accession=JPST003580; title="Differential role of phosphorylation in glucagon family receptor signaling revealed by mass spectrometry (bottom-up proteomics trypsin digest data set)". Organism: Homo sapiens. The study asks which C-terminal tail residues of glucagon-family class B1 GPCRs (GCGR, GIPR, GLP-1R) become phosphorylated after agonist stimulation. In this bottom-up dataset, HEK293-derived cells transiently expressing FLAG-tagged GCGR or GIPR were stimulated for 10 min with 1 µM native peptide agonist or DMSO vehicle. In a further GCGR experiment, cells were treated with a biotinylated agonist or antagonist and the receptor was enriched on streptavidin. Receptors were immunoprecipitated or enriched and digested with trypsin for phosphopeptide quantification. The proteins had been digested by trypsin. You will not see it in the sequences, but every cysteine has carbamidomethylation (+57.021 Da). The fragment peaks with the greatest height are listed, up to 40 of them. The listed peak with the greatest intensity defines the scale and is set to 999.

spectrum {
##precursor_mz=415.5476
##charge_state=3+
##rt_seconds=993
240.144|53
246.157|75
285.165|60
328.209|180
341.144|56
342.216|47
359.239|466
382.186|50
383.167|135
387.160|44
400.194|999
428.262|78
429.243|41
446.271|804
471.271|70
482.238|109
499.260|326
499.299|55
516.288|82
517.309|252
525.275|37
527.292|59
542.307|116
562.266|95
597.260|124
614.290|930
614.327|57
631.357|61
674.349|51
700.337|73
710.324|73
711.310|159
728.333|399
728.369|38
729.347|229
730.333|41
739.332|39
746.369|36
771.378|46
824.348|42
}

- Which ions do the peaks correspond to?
  y2 +AR (246.157) | y3 +L (359.239) | y4 +S (446.271) | y5 +A (517.309) | y6 +N (631.357) | y7 +D (746.369) | b2 +RQ (285.165) | b3 +D (400.194) | b4 +V (499.260) | b5 +D (614.290) | b6 +N (728.333) | y3-17 (342.216) | y4-18 (428.262) | y4-17 (429.243) | y5-18 (499.299) | y6-17 (614.327) | y7-18 (728.369) | y7-17 (729.347) | b3-18 (382.186) | b3-17 (383.167) | b4-17 (482.238) | b5-17 (597.260) | b6-18 (710.324) | b6-17 (711.310) | a6 (700.337)

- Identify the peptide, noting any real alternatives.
  RQDVDNASLAR
How sure: 99%

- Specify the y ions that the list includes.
  y2, y3, y4, y5, y6 and y7.

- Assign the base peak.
  The peak at m/z 400.194 is b3: the first 3 residues (RQD), charge 1+.

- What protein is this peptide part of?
  Vimentin (VIM, P08670), residues 207 to 217.

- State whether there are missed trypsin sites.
  Missed cleavages: 1; C-terminal to R1.